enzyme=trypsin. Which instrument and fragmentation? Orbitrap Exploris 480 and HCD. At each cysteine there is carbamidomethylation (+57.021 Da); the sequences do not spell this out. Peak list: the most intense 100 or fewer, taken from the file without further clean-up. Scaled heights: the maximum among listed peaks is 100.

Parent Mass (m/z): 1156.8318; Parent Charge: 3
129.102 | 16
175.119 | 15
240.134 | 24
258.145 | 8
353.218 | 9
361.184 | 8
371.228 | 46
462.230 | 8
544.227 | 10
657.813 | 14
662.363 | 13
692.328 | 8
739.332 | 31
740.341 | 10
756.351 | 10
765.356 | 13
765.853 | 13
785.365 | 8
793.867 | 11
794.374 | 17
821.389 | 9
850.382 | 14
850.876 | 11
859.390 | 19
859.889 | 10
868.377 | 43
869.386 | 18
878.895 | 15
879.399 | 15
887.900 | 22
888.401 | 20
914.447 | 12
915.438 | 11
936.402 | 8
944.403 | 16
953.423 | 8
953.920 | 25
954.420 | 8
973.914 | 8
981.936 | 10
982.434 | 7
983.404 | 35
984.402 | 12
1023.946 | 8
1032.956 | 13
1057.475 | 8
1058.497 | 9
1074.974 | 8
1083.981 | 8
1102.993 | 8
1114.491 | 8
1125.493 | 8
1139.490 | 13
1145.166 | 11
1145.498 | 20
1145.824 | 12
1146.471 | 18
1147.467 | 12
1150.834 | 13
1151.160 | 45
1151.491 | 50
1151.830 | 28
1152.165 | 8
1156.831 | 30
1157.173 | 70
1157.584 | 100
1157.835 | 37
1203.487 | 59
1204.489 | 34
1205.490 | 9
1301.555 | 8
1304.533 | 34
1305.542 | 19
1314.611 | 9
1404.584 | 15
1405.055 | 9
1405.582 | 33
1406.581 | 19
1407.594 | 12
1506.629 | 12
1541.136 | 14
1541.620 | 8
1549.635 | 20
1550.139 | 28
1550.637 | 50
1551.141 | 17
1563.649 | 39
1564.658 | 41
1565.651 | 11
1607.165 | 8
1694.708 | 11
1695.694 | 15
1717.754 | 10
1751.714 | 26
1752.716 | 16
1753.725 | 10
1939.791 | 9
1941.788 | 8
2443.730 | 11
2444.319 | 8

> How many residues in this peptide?
The peptide has 33 residues.

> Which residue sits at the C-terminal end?
Arginine, i.e. R.

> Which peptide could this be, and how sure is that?
EKLPGHHDQSGQSQGMGMGTTTGYDEGGYTGER, 99%

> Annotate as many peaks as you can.
175.119 y1 | 361.184 y3 | 462.230 y4 | 739.332 y7 | 868.377 y8 | 983.404 y9 | 1146.471 y10 | 1203.487 y11 | 1304.533 y12 | 1405.582 y13 | 1506.629 y14 | 1563.649 y15 | 1694.708 y16 | 1751.714 y17 | 1939.791 y19 | 1549.635 y30 2+ | 258.145 b2 | 371.228 b3 | 662.363 b6 | 914.447 b8 | 1314.611 b12 | 657.813 b12 2+ | 765.356 b14 2+ | 793.867 b15 2+ | 1717.754 b16 | 859.390 b16 2+ | 887.900 b17 2+ | 953.423 b18 2+ | 981.936 b19 2+ | 1541.136 y30-NH3 2+ | 240.134 b2-H2O | 353.218 b3-H2O | 692.328 b13-H2O 2+ | 756.351 b14-H2O 2+ | 785.365 b15-NH3 2+ | 878.895 b17-H2O 2+ | 944.403 b18-H2O 2+ | 1150.834 prec-H2O 3+ | 1151.160 prec-NH3 3+ | 1156.831 prec 3+ | 544.227 int. PGHHD | 740.341 y7 isotope | 765.853 b14 2+ isotope | 794.374 b15 2+ isotope | 859.889 b16 2+ isotope | 869.386 y8 isotope | 879.399 b17-H2O 2+ isotope | 888.401 b17 2+ isotope | 982.434 b19 2+ isotope | 984.402 y9 isotope | 1147.467 y10 isotope | 1151.491 prec-NH3 3+ isotope | 1151.830 prec-NH3 3+ 2nd isotope | 1152.165 prec-NH3 3+ 3rd isotope | 1157.173 prec 3+ isotope | 1204.489 y11 isotope | 1205.490 y11 2nd isotope | 1305.542 y12 isotope | 1406.581 y13 isotope | 1407.594 y13 2nd isotope | 1550.139 y30 2+ isotope | 1550.637 y30 2+ 2nd isotope | 1551.141 y30 2+ 3rd isotope | 1564.658 y15 isotope | 1565.651 y15 2nd isotope | 1752.716 y17 isotope | 1753.725 y17 2nd isotope

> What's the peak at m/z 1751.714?
The ion y17 gives the peak at m/z 1751.714; it corresponds to the last 17 residues (GMGTTTGYDEGGYTGER), charge 1+.